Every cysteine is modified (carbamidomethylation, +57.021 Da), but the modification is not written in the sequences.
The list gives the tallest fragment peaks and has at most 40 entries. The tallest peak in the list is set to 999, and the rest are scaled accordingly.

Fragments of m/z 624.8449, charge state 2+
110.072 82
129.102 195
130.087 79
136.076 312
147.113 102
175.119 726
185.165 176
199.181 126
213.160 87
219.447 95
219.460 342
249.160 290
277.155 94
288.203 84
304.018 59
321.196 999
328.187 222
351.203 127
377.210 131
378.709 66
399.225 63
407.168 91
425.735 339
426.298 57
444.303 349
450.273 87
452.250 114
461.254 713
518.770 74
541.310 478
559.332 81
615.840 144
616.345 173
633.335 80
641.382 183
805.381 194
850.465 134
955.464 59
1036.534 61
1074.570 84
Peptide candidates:
* VLDAPHGDLRR: 99%
Mods: none
Mass error: +1.4 ppm
Intensity explained: 52%
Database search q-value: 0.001
Observed mass: 1247.675 Da
Residues whose order the peaks leave open: V1-L2, L9-R10
Peak annotations:
ion	m/z
immonium H	110.07
y1	175.12
a2	185.17
b2	213.16
b3	328.19
y6(2+)	377.21
b4	399.23
internal PHGD	407.17
y7(2+)	425.74
y3	444.30
y8-H2O(2+)	452.25
y8(2+)	461.25
y9(2+)	518.77
y4	559.33
precursor-H2O(2+)	615.84
precursor-H2O(2+)+i	616.35
b6	633.34
b8	805.38
y7	850.47
y9	1036.53
b10	1074.57

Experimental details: The sample: organism: Homo sapiens; material: ancient dental calculus; protein fraction: insoluble (GuHCl). enzyme=trypsin.